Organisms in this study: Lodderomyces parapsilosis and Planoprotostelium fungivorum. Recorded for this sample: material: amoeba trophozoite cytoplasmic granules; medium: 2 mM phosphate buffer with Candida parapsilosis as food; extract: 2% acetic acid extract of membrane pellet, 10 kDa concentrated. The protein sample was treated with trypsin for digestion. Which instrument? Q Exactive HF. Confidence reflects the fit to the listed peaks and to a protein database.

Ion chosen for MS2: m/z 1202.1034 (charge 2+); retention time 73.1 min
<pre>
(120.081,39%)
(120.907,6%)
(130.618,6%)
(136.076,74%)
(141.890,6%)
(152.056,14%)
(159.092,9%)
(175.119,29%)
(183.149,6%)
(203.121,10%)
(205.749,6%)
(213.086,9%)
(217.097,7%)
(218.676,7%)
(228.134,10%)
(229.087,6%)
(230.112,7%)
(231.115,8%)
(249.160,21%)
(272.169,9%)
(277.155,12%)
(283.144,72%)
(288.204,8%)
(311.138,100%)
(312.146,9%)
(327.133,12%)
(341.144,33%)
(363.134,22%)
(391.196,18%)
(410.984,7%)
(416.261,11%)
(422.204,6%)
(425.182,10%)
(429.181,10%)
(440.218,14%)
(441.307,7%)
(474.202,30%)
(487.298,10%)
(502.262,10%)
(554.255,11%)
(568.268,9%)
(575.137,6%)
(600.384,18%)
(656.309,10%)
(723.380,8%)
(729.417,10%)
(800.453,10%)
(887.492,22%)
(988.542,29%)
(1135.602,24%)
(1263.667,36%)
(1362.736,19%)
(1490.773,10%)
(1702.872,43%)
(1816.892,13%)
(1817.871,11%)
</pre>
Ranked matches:
1. FYYLNPDQVQFTSAELAQIR 99%
Modifications: none | Calculated mass: 2402.1907 Da | Mass error: +0.7 ppm | Matched intensity: 74% | Bonds covered: 15 of 19 | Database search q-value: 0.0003 | From protein: Peroxidase (PROFUN_02873, A0A2P6NRY4) | Location: 574-593 | Species: Planoprotostelium fungivorum | Measured neutral mass: 2402.192 Da
Interpreted peaks: {"y1": 175.119, "y2": 288.204, "y3": 416.261, "y4": 487.298, "y5": 600.384, "y6": 729.417, "y7": 800.453, "y8": 887.492, "y9": 988.542, "y10": 1135.602, "y11": 1263.667, "y12": 1362.736, "y15": 1702.872, "b2": 311.138, "b3": 474.202, "a2": 283.144, "internal PD": 213.086, "internal LN": 228.134, "internal YL-CO": 249.160, "internal YL": 277.155, "internal YY": 327.133, "internal PDQ": 341.144, "internal YLN": 391.196, "internal YYL": 440.218, "internal PDQVQ": 568.268, "immonium F": 120.081, "immonium Y": 136.076}